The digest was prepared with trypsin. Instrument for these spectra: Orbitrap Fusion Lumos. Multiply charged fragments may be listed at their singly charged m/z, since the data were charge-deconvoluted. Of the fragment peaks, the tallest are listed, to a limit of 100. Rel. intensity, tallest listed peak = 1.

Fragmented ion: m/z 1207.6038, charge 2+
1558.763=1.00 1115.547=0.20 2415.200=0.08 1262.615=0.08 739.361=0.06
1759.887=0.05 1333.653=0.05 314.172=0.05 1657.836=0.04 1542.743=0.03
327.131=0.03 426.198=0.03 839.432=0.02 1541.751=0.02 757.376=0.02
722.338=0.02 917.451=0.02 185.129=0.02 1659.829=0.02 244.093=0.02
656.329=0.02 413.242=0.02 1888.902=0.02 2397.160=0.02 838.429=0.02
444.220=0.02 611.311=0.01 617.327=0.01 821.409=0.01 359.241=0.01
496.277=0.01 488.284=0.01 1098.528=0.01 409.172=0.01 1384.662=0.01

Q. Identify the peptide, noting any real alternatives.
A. {"LAEVNETVPQAFPTHYEEALR": 0.99}

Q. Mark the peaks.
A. 185.129 = b2 | 244.093 = internal NE | 314.172 = b3 | 359.241 = y3 | 413.242 = b4 | 488.284 = y4 | 617.327 = y5 | 656.329 = b6 | 739.361 = b7-H2O | 757.376 = b7 | 838.429 = b8-H2O | 917.451 = y7 | 1098.528 = y9-NH3 | 1115.547 = y9 | 1262.615 = y10 | 1333.653 = y11 | 1541.751 = y13-NH3 | 1542.743 = y13-NH3 M+1 | 1558.763 = y13 | 1657.836 = y14

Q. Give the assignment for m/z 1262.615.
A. The signal at m/z 1262.615 is annotated y10: the last 10 residues (FPTHYEEALR), charge 1+.

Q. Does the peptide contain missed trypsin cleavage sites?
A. Missed cleavages: none.